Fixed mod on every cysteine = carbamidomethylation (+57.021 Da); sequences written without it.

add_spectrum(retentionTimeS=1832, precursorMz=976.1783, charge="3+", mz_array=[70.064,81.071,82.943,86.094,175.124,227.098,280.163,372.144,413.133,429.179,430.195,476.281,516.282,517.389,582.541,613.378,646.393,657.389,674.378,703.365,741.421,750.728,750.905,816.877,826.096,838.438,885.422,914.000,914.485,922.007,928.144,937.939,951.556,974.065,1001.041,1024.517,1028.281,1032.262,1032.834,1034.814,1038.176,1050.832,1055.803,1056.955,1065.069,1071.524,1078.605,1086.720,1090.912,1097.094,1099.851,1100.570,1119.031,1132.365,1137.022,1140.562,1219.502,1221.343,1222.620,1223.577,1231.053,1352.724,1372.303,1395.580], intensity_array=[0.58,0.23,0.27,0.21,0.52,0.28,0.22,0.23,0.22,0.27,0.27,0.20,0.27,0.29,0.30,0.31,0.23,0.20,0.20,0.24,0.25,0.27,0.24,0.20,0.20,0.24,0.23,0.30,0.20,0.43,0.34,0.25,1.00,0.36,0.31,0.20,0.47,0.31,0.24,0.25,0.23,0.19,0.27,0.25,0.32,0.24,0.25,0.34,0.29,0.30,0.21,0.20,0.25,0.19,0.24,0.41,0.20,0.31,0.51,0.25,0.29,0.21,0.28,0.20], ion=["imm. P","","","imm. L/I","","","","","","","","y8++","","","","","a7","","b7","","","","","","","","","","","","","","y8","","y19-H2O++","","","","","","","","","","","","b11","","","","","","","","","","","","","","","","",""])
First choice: TGAFALLYAAVQEVEAGNGIPELPQLVR
Reliability: weak, 55%
Measured neutral mass: 2925.513 Da

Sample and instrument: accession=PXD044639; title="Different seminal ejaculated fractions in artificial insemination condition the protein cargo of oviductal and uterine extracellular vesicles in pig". The sample under study is from Sus scrofa domesticus. Experimental condition: strain: Large White x Landrace crossbred sows; time: day 6 after onset of estrus or insemination; method: Agilent 6550 Q-TOF, reversed-phase C18, positive ESI, auto MS/MS. Digestion was done with trypsin. Fragmentation mode: CID.